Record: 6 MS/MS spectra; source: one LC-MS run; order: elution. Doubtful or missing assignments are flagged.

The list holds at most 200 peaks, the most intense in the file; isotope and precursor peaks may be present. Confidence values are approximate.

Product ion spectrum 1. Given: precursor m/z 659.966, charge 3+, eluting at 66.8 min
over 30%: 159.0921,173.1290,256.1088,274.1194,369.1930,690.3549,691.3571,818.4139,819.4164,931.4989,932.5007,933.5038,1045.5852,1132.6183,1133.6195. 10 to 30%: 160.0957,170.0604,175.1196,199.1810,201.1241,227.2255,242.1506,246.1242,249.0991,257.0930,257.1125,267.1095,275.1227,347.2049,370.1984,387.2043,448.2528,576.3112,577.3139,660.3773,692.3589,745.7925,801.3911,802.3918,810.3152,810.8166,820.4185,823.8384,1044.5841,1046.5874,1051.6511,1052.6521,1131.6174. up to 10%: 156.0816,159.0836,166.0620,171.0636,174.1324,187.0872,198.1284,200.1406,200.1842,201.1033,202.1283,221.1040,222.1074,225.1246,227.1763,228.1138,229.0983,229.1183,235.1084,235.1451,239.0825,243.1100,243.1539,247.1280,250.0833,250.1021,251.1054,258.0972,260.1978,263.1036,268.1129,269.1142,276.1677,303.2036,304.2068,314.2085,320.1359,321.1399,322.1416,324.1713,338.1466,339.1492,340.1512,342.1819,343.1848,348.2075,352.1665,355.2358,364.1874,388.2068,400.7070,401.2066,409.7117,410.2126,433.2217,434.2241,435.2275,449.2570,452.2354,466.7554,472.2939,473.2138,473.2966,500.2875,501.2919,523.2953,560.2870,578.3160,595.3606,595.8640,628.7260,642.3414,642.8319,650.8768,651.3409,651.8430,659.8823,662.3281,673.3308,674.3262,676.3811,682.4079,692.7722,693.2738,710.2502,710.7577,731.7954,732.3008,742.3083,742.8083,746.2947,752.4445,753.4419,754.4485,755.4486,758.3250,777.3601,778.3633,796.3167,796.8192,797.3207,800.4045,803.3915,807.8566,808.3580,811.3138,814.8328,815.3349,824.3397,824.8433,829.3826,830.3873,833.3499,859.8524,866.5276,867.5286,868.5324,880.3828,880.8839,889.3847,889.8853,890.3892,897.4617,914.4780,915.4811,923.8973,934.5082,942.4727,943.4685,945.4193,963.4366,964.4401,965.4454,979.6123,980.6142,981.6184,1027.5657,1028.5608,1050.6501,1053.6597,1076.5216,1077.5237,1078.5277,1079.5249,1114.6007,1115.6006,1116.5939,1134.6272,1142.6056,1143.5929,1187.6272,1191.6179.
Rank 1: unknown

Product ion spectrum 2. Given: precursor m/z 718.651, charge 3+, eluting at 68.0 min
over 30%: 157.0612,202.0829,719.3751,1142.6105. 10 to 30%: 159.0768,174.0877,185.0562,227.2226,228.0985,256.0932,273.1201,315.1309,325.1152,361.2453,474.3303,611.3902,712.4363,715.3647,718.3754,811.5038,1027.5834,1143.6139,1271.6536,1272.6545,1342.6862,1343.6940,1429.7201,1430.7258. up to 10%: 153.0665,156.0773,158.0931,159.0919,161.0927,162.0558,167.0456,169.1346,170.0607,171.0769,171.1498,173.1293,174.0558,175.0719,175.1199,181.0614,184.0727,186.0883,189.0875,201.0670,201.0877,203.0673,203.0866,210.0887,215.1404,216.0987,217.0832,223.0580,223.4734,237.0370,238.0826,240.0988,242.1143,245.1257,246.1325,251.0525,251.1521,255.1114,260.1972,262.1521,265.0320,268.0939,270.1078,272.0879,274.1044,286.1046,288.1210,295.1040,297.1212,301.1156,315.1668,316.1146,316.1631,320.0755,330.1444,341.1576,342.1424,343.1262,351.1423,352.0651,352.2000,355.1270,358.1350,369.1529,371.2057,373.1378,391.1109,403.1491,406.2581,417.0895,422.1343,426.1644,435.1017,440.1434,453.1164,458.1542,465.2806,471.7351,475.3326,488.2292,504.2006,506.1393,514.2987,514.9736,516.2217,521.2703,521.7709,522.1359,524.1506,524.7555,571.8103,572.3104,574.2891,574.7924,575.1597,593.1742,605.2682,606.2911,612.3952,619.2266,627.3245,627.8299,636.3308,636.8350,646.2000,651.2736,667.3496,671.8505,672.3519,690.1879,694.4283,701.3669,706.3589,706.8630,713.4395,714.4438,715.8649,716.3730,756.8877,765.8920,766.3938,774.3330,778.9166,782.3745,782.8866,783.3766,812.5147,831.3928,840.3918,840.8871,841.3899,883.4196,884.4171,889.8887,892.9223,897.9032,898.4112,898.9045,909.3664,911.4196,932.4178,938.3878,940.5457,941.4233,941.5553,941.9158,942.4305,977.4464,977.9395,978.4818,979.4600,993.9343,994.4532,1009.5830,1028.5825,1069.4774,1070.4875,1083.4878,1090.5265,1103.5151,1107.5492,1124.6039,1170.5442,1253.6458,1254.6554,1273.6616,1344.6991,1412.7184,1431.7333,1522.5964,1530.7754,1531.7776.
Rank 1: SNASDC[+45.9877]TSAEDSQ[+0.9840]VTHLTLK
ID confidence: very likely, 90%
Peak identities: int NA-CO (158.09), int AS (159.08), int TS-CO (161.09), int TS-H2O (171.08), a(2) (174.09), int SD-CO (175.07), b(2)-H2O (184.07), b(2)-NH3 (185.06), int NA (186.09), int TS (189.09), int AE (201.09), b(2) (202.08), int SD (203.07), b(2) 13C (203.09), int LT (215.14), int SQ[+0.9840] (217.08), int C[+45.9877]T-CO (223.06), int DC[+45.9877]-CO (237.04), a(3) (245.13), int C[+45.9877]T (251.05), int HL (251.15), b(3)-H2O (255.11), b(3)-NH3 (256.09), y(2) (260.20), int DC[+45.9877] (265.03), int SAE-H2O (270.11), b(3) (273.12), int ASD (274.10), int SAE (288.12), int AED (316.11), b(4)-H2O (342.14), b(4)-NH3 (343.13), int SDC[+45.9877] (352.07), int THL (352.20), y(3) (361.25), int SAED (403.15), y(7)^2+ (406.26), int SDC[+45.9877]T (453.12), b(5)-NH3 (458.15), int HLTL (465.28), y(4) (474.33), y(4) 13C (475.33), y(9)^2+ (514.30), y(10)^2+ (571.81), y(10)^2+ 13C (572.31), y(5) (611.39), y(5) 13C (612.40), y(11)-H2O^2+ (627.32), y(11)-H2O^2+ 13C (627.83), y(11)^2+ (636.33), y(11)^2+ 13C (636.84), y(12)^2+ (671.85), y(12)^2+ 13C (672.35), y(6)-H2O (694.43), y(13)-H2O^2+ (706.36), y(13)-H2O^2+ 13C (706.86), y(6) (712.44), y(6) 13C (713.44), y(6) 13C2 (714.44), y(13)^2+ (715.36), y(13)^2+ 13C (715.86), y(13)^2+ 13C2 (716.37), y(14)-H2O^2+ (756.89), y(14)^2+ (765.89), y(14)^2+ 13C (766.39), y(7) (811.50), y(15)-H2O^2+ (831.39), y(15)^2+ (840.39), y(15)^2+ 13C (840.89), y(15)^2+ 13C2 (841.39), y(16)^2+ (897.90), y(16)^2+ 13C (898.41), y(17)-H2O^2+ (932.42), y(8) (940.55), y(17)^2+ (941.42), y(8) 13C (941.56), y(9)-H2O (1009.58), y(9) (1027.58), y(9) 13C (1028.58), y(10)-H2O (1124.60), y(10) (1142.61), y(10) 13C (1143.61), y(11)-H2O (1253.65), y(11)-H2O 13C (1254.66), y(11) (1271.65), y(11) 13C (1272.65), y(11) 13C2 (1273.66), y(12) (1342.69), y(12) 13C (1343.69), y(12) 13C2 (1344.70), y(13) (1429.72), y(13) 13C (1430.73), y(13) 13C2 (1431.73), y(14) (1530.78), y(14) 13C (1531.78)

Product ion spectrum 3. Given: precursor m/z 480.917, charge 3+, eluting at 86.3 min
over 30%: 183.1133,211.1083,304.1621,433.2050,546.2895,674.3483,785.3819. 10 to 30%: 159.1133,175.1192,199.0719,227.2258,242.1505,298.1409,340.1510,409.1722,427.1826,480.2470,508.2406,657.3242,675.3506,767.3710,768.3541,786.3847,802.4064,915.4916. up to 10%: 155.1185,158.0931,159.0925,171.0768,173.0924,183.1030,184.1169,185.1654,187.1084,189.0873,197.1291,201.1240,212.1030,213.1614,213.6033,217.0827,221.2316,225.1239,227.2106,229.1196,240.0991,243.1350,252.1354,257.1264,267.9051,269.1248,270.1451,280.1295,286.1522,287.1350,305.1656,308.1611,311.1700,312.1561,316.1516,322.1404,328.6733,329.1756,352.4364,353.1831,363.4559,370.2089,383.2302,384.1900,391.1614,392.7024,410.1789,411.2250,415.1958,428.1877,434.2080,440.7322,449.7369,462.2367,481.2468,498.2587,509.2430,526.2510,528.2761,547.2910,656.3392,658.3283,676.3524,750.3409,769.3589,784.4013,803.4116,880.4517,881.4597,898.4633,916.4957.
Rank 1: E[Dehydrated]VESVLQQLEER
ID confidence: toss-up, 40%
Not ruled out: EVE[Dehydrated]SVLQQLEER (toss-up, 40%); EVES[Dehydrated]VLQQLEER (long shot, 5%)
The doubt is over which residue is modified.
Protein match: Myosin-9a isoform X1 (myh9a, A0A8M2BD16)
Peak identities, taking the likeliest candidate: y(1)-NH3 (158.09), int SV-CO (159.11), y(1) (175.12), a(2) (183.11), a(2) 13C (184.12), int VL-CO (185.17), int SV (187.11), int ES-CO (189.09), int ES-H2O (199.07), int VE-CO (201.12), b(2) (211.11), int VL (213.16), int ES (217.08), int LE-H2O (225.12), int VE (229.12), int LQ (242.15), int LE (243.14), int QQ (257.13), y(2)-H2O (286.15), y(2)-NH3 (287.14), int VES-H2O (298.14), y(2) (304.16), y(2) 13C (305.17), a(3) (312.16), int VES (316.15), b(3)-H2O (322.14), y(5)-H2O^2+ (328.67), b(3) (340.15), int LQQ (370.21), y(6)-H2O^2+ (392.70), b(4)-H2O (409.17), b(4)-H2O 13C (410.18), y(3)-H2O (415.20), b(4) (427.18), b(4) 13C (428.19), y(3) (433.21), y(3) 13C (434.21), y(7)-NH3^2+ (449.74), a(5) (498.26), b(5)-H2O (508.24), b(5)-H2O 13C (509.24), b(5) (526.25), y(4)-H2O (528.28), y(4) (546.29), y(4) 13C (547.29), y(5)-H2O (656.34), y(5)-NH3 (657.32), y(5)-NH3 13C (658.33), y(5) (674.35), y(5) 13C (675.35), y(5) 13C2 (676.35), y(6)-H2O (784.40), y(6)-NH3 (785.38), y(6)-NH3 13C (786.38), y(6) (802.41), y(6) 13C (803.41), y(7)-NH3 (898.46), y(7) (915.49), y(7) 13C (916.50)

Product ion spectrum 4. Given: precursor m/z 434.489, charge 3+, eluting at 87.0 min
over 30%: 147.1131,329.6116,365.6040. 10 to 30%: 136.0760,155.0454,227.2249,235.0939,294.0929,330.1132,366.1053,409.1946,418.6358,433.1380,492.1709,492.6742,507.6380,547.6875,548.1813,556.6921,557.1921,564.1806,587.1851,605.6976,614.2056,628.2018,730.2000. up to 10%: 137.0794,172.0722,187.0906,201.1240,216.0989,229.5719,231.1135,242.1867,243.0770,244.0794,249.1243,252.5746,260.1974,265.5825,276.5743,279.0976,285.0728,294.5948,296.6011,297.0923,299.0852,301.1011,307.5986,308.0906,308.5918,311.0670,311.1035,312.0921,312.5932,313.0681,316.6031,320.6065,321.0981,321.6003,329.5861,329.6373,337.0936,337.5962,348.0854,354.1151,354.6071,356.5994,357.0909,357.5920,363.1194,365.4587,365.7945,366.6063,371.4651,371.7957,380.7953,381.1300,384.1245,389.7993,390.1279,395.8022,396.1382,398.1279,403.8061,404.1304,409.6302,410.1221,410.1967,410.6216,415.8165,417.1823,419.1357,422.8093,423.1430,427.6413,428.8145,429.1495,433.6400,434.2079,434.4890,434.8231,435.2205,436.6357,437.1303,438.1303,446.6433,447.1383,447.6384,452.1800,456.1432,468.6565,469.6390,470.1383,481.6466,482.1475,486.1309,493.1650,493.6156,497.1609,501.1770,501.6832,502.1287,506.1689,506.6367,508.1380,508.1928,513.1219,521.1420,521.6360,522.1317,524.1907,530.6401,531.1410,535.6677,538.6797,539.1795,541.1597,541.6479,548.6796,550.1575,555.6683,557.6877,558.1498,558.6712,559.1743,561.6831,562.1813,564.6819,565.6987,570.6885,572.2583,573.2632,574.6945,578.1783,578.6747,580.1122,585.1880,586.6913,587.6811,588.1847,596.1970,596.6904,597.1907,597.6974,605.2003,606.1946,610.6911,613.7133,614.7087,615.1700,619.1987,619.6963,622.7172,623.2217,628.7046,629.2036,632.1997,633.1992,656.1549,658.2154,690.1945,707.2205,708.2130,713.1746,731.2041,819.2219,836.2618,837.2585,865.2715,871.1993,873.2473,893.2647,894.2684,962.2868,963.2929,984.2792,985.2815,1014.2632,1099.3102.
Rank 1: GNEFEDYC[Methylthio]LK + a calcium ion in place of two protons (+37.947 Da) (site open)
ID confidence: toss-up, 40%
Peak identities: Imm-Y (136.08), Imm-Y 13C (137.08), y(1) (147.11), b(2)-NH3 (155.05), b(2) (172.07), y(2)-H2O (242.19), y(2) (260.20), y(3) (409.19), y(3) 13C (410.20), y(6)-H2O^2+ (418.64), y(6)-H2O^2+ 13C (419.14), y(6)^2+ (427.64), precursor-NH3^3+ (428.81), precursor-NH3^3+ 13C (429.15), precursor^3+ (434.49), precursor^3+ 13C (434.82), y(7)-H2O^2+ (492.17), y(7)-H2O^2+ 13C (492.67), y(7)^2+ (501.18), y(7)^2+ 13C (501.68), y(8)-H2O^2+ (556.69), y(8)-H2O^2+ 13C (557.19), int NEFE[+37.9469] (558.15), y(8)^2+ (565.70), y(4) (572.26), y(4) 13C (573.26), y(9)-H2O^2+ (613.71), y(9)-NH3^2+ (614.21), y(9)-NH3^2+ 13C (614.71), b(5) (615.17), y(9)^2+ (622.72), y(9)^2+ 13C (623.22), b(6)-NH3 (713.17), b(6) (730.20), b(6) 13C (731.20), y(6)-H2O (836.26), y(6)-H2O 13C (837.26), a(7) (865.27), b(7) (893.26), b(7) 13C (894.27)

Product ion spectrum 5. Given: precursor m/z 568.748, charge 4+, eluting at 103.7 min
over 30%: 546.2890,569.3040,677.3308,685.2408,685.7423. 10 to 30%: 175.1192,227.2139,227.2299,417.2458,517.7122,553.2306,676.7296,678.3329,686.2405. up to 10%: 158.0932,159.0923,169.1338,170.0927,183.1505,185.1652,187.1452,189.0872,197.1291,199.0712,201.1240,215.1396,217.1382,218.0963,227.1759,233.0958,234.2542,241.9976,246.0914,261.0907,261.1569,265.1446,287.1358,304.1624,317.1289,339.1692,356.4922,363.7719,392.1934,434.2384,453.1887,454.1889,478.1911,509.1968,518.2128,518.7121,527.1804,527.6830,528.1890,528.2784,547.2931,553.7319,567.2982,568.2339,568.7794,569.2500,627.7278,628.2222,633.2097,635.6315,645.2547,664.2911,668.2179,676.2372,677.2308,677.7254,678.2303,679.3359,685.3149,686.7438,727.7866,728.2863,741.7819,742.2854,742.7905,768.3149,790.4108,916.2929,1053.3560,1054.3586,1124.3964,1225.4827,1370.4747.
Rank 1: NMAHNAEHEAC[+45.9877]DLLMEIER
ID confidence: very likely, 90%
Protein match: 26S proteasome non-ATPase regulatory subunit 2 (psmd2, Q6PHK7)
Peak identities: y(1)-NH3 (158.09), y(1) (175.12), a(2) (218.10), int LL (227.18), int ME-CO (233.10), b(2) (246.09), int ME (261.09), y(2)-NH3 (287.14), y(2) (304.16), b(3) (317.13), y(5)^2+ (339.17), y(3) (417.25), b(8)^2+ (453.19), int MAHN (454.19), b(9)-NH3^2+ (509.20), b(9)^2+ (517.71), b(9)^2+ 13C (518.21), b(9)^2+ 13C2 (518.71), y(4)-H2O (528.28), y(4) (546.29), y(4) 13C (547.29), b(10)^2+ (553.23), b(10)^2+ 13C (553.73), b(11)^2+ (627.73), b(12)-H2O^2+ (676.24), b(12)-NH3^2+ (676.73), b(12)-NH3^2+ 13C (677.23), y(5) (677.33), y(5) 13C (678.33), y(5) 13C2 (679.34), b(12)^2+ (685.24), b(12)^2+ 13C (685.74), b(12)^2+ 13C2 (686.24), b(12)^2+ 13C3 (686.74), b(13)^2+ (741.78), b(13)^2+ 13C (742.29), b(13)^2+ 13C2 (742.79), b(7) (768.31), y(6) (790.41)

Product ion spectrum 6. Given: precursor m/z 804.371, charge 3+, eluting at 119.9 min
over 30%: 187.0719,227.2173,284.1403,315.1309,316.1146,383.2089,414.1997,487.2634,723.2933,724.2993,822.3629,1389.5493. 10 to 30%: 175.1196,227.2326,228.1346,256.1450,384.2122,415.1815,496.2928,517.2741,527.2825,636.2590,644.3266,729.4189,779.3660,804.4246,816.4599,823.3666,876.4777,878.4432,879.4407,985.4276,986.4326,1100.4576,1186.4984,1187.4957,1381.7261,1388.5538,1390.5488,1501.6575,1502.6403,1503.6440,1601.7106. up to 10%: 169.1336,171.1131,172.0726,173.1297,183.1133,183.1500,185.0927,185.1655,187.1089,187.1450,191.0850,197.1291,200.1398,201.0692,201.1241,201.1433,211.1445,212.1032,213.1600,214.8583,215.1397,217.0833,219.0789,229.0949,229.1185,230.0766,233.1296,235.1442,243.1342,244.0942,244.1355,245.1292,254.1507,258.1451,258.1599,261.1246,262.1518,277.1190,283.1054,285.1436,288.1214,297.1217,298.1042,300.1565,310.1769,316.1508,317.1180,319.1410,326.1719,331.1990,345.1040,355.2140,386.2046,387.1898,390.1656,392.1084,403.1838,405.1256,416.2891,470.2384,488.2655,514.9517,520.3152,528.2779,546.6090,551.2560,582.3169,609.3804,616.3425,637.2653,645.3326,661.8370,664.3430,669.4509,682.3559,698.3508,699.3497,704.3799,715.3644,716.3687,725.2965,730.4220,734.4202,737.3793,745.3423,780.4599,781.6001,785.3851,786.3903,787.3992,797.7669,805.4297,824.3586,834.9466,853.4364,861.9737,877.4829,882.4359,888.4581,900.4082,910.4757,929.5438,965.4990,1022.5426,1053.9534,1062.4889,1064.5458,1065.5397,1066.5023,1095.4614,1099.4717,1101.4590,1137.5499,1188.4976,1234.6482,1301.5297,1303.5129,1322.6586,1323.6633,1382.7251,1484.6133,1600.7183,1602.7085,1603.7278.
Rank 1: DAQVIPWVISDSNYVSC[+45.9877]PSQR as its M+1 isotope
ID confidence: long shot, 15%
Not ruled out: DAQ[+0.9840]VIPWVISDSNYVSC[+45.9877]PSQR (long shot, 10%); DAQVIPWVISDSN[+0.9840]YVSC[+45.9877]PSQR (long shot, 10%)
Peak identities, taking the likeliest candidate: y(1) (175.12), b(2) (187.07), y(4)^2+ (244.14), b(3)-H2O (297.12), b(3)-NH3 (298.10), b(3) (315.13), int ISD (316.15), int PWV (383.21), int PWV 13C (384.21), a(4) (386.20), int ISDS (403.18), b(4) (414.20), y(4)-NH3 (470.24), y(4) (487.26), y(4) 13C (488.27), int VIPW (496.29), b(5) (527.28), y(5) (636.26), y(5) 13C (637.27), int PWVISD (698.35), int PWVISD 13C (699.35), y(6) (723.29), y(6) 13C (724.30), y(6) 13C2 (725.30), y(7) (822.36), y(7) 13C (823.37), y(8) (985.43), y(8) 13C (986.43), y(9) (1099.47), y(10) (1186.50), y(10) 13C (1187.50), y(10) 13C2 (1188.50), y(11) (1301.53), y(12) (1388.55), y(12) 13C (1389.55), y(12) 13C2 (1390.55), y(13)-NH3 (1484.61), y(13) (1501.66), y(14) (1600.72), y(14) 13C (1601.71), y(14) 13C2 (1602.71)

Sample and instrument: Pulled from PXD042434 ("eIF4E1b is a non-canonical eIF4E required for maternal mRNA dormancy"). This sample is of Danio rerio origin. The digest was prepared with trypsin. These are HCD spectra.